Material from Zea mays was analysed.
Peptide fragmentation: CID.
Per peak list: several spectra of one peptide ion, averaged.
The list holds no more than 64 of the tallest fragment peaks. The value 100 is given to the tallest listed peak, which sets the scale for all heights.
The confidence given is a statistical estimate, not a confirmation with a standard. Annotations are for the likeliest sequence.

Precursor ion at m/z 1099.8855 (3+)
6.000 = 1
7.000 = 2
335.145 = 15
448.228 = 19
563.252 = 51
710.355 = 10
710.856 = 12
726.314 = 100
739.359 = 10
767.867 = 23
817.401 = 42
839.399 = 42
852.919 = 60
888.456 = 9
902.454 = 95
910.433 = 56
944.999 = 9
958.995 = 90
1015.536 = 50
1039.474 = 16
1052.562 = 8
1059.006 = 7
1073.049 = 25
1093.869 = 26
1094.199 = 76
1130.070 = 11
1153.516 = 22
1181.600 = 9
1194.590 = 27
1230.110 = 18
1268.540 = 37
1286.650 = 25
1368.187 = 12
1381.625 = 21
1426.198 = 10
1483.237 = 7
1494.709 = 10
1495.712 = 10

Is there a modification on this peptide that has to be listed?
Yes, specifically carbamidomethylation on C28.

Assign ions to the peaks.
335.145 -> y2; 448.228 -> y3; 563.252 -> y4; 710.355 -> b13(2+); 710.856 -> b13(2+) 13C; 726.314 -> y5; 739.359 -> b7; 767.867 -> b14(2+); 817.401 -> b15(2+); 839.399 -> y6; 852.919 -> b16(2+); 902.454 -> b17(2+); 910.433 -> y7; 958.995 -> b18(2+); 1015.536 -> b19(2+); 1039.474 -> y8; 1052.562 -> b10; 1059.006 -> y18(2+); 1073.049 -> b20(2+); 1093.869 -> prec-H2O(3+); 1094.199 -> prec-NH3(3+); 1130.070 -> b21(2+); 1153.516 -> y9; 1181.600 -> b11; 1194.590 -> b22(2+); 1230.110 -> b23(2+); 1268.540 -> y10; 1286.650 -> b24(2+); 1368.187 -> b25(2+); 1381.625 -> y11; 1494.709 -> y12; 1495.712 -> y12 13C

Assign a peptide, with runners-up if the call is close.
NSVLSTHSLLEHTDVAVLLDNEAIYDIC[Carbamidomethyl]R [almost certain]

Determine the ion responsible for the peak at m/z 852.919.
m/z 852.919 is labelled b16(2+), which refers to the first 16 residues (NSVLSTHSLLEHTDVA), charge 2+.

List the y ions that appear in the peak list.
y2, y3, y4, y5, y6, y7, y8, y9, y10, y11, y12 and y18.